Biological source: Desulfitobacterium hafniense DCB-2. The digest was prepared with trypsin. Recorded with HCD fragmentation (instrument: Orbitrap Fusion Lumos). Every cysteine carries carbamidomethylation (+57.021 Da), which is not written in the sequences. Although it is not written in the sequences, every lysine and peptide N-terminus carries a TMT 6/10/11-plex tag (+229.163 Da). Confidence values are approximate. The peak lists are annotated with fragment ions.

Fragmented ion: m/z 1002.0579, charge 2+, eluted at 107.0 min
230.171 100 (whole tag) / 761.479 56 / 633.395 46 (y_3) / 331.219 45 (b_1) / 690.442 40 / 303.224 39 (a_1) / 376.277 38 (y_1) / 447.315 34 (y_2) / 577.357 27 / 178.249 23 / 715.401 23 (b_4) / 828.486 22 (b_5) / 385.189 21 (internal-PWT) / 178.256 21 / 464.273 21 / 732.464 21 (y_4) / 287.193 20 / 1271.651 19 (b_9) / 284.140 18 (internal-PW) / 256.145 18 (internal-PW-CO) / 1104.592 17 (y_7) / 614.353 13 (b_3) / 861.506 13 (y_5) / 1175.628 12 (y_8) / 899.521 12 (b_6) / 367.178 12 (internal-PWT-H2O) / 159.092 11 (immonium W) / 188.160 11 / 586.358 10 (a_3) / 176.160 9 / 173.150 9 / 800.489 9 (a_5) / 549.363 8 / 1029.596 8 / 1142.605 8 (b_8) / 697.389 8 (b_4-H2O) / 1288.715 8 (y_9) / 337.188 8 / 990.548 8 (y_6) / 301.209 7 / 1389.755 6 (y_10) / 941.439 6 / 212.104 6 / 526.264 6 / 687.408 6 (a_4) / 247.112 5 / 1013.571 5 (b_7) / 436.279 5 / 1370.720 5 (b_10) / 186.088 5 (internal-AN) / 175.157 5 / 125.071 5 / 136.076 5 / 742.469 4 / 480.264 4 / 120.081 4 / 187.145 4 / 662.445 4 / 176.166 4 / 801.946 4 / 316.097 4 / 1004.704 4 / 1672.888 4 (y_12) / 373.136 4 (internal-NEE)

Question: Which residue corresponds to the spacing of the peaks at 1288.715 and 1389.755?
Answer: Gap of 101.040 observed, consistent with residue mass 101.048 for threonine (T).

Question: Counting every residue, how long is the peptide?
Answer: Peptide length = 13 residues.

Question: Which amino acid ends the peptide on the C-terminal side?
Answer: Residue: lysine (K).

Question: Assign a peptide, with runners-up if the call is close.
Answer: TPWTLANEEVWAK 99%